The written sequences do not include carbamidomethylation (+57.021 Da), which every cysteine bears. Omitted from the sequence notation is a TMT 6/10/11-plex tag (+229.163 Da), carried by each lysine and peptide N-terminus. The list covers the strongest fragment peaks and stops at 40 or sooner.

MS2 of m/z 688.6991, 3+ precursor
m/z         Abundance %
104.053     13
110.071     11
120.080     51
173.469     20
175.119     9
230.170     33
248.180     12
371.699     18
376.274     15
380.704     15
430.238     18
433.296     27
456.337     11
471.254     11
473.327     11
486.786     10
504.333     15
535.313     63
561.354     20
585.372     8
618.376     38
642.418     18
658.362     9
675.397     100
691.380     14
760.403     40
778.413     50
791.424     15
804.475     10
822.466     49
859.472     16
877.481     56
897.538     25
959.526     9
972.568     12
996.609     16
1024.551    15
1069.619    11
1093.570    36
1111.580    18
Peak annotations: nothing assigned
Candidate: no peptide assigned
Observed mass: 2063.075 Da

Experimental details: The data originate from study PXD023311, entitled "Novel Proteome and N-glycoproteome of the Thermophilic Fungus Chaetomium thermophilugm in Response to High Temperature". Origin (species): Thermochaetoides thermophila. Proteins were proteolysed with trypsin. Instrument used: Q Exactive Plus. Fragmentation used: HCD.